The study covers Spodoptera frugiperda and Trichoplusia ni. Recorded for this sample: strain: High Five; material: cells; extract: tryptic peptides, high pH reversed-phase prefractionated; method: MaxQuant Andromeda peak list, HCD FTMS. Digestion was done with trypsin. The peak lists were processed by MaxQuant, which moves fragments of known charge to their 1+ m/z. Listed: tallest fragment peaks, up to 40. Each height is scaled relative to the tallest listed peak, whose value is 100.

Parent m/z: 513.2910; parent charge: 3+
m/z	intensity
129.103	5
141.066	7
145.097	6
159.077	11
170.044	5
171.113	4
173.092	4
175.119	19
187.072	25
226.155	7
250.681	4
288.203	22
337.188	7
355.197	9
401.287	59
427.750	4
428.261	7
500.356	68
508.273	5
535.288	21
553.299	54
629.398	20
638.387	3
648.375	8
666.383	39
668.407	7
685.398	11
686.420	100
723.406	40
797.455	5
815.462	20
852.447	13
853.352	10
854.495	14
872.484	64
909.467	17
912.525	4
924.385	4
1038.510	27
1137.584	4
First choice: KPEPTIGEGEVLIR
ID confidence: 99%
Elemental formula: C68H116N18O22 | Monoisotopic mass: 1536.8512 Da | Intensity explained: 89% | Backbone bonds with an ion: 11 of 13 | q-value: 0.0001 | Species: Trichoplusia ni | Observed mass: 1536.851 Da | Order not fixed by the main ion series: K1-P2, P4-T5
Marked peaks: 175.119 -> y1; 288.203 -> y2; 401.287 -> y3; 500.356 -> y4; 250.681 -> y4^2; 629.398 -> y5; 686.420 -> y6; 815.462 -> y7; 872.484 -> y8; 226.155 -> b2; 355.197 -> b3; 553.299 -> b5; 666.383 -> b6; 723.406 -> b7; 852.447 -> b8; 909.467 -> b9; 1038.510 -> b10; 1137.584 -> b11; 668.407 -> y6-H2O; 797.455 -> y7-H2O; 337.188 -> b3-H2O; 535.288 -> b5-H2O; 648.375 -> b6-H2O; 638.387 -> a6; 159.077 -> internal-GE-CO; 171.113 -> internal-IG; 187.072 -> internal-GE